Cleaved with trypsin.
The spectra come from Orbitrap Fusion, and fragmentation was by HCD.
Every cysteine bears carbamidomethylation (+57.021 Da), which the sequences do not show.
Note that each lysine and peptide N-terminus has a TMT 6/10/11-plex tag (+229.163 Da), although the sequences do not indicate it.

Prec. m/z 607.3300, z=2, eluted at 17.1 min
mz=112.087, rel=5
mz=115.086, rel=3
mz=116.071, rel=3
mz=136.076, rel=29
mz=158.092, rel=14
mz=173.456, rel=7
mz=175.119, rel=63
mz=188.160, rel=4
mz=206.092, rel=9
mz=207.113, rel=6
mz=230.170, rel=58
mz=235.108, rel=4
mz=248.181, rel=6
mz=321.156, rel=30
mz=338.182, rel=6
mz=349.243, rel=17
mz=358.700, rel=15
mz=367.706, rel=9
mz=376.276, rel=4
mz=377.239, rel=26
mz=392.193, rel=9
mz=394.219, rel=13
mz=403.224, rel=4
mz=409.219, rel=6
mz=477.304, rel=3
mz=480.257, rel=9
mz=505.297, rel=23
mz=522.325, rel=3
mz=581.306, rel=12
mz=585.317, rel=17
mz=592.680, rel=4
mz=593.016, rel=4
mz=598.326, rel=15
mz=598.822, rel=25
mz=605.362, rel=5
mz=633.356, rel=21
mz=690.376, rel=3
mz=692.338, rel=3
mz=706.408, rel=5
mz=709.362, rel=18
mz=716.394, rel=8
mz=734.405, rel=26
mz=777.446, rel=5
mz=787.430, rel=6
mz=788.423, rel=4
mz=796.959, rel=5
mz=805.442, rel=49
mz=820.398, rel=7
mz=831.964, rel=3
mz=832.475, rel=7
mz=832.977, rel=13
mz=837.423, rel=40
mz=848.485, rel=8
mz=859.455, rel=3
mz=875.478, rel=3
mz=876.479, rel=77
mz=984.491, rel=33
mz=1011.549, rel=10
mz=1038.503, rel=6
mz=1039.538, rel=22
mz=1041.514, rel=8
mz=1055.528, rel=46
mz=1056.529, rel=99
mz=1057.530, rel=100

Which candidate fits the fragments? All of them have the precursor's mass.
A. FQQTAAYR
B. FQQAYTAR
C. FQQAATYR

FQQTAAYR, choice A.

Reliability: 99%
Matched peaks:
| m/z | ion |
|---|---|
| 175.119 | y1 |
| 338.182 | y2 |
| 409.219 | y3 |
| 480.257 | y4 |
| 581.306 | y5 |
| 709.362 | y6 |
| 837.423 | y7 |
| 377.239 | b1 |
| 505.297 | b2 |
| 633.356 | b3 |
| 734.405 | b4 |
| 805.442 | b5 |
| 876.479 | b6 |
| 1039.538 | b7 |
| 158.092 | y1-NH3 |
| 321.156 | y2-NH3 |
| 392.193 | y3-NH3 |
| 692.338 | y6-NH3 |
| 820.398 | y7-NH3 |
| 716.394 | b4-H2O |
| 787.430 | b5-H2O |
| 859.455 | b6-NH3 |
| 349.243 | a1 |
| 477.304 | a2 |
| 605.362 | a3 |
| 706.408 | a4 |
| 777.446 | a5 |
| 848.485 | a6 |
| 1011.549 | a7 |
| 598.326 | prec-H2O²⁺ |
| 598.822 | prec-NH3²⁺ |
| 207.113 | internal AY-CO |
| 235.108 | internal AY |
| 112.087 | Imm-R-NH3 |
| 136.076 | Imm-Y |
| 230.170 | tag ion |